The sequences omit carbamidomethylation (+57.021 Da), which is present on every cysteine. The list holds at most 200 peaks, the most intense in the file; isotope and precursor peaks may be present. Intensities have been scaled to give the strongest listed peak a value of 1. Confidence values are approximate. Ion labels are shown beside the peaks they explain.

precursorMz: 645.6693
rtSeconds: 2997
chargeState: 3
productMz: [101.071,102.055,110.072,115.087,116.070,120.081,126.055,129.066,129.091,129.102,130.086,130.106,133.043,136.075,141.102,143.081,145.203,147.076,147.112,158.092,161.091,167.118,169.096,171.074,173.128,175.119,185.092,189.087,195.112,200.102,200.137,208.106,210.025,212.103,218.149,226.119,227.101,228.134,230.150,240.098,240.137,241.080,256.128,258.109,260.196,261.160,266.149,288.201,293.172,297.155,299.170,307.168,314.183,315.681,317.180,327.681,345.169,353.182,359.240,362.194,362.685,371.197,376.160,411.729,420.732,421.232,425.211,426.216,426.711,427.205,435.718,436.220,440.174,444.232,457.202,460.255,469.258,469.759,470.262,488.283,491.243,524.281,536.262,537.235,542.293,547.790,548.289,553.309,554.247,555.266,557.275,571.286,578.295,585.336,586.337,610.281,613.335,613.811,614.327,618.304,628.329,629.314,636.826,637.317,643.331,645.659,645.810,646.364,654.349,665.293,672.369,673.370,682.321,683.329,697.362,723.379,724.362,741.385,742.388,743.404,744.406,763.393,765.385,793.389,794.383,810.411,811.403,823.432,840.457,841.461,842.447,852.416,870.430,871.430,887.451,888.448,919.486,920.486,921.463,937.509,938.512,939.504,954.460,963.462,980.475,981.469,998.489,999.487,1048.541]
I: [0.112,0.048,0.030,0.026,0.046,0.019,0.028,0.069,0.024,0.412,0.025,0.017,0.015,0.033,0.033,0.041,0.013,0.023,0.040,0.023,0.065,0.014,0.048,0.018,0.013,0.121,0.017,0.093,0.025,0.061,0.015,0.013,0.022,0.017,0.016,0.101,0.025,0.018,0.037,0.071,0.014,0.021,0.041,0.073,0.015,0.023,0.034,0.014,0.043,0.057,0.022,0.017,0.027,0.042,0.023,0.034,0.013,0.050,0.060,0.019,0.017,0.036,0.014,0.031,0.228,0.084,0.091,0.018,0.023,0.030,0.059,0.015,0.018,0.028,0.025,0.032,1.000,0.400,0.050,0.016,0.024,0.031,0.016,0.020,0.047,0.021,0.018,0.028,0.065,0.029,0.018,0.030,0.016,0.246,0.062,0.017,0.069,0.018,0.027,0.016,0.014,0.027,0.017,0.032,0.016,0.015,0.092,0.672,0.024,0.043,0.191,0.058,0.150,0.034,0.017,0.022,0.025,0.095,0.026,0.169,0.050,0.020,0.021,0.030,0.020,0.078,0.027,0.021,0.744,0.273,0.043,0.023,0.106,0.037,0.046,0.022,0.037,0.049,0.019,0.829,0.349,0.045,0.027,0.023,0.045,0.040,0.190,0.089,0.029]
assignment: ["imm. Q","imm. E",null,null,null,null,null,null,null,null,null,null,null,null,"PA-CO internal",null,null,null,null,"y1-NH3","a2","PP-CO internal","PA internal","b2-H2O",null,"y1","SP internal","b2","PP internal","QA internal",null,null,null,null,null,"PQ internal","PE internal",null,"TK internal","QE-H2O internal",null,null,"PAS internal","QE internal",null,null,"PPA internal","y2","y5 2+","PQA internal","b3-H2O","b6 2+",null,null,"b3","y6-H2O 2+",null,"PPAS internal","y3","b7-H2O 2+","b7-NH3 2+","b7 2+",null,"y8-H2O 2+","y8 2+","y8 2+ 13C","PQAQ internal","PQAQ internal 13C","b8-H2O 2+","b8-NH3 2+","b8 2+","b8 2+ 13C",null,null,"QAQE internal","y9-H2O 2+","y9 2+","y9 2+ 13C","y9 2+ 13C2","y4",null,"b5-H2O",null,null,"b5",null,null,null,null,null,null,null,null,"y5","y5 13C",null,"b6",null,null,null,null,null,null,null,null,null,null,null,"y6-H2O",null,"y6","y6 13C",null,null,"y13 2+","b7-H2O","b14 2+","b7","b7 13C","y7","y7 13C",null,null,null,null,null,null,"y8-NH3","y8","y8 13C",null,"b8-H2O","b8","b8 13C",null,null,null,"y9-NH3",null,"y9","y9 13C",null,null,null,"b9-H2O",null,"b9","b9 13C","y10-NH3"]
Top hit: STKPQAQEQPPASPEALR
Confidence: 0.99
Elemental formula: C82H135N25O29
Calculated monoisotopic mass: 1933.9858 Da
Intensity explained: 70%
Backbone bonds with an ion: 15 of 17
Taxon: Mus musculus
Observed mass: 1933.986 Da
Order not shown by the fragments: S1-T2, P4-Q5

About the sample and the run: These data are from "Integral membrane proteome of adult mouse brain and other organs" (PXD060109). Organism: Mus musculus. Conditions of this sample: genotype: wild type; material: heart; extract: integral membrane fraction (carbonate-extracted); time: adult. Enzymatic digestion was performed using trypsin.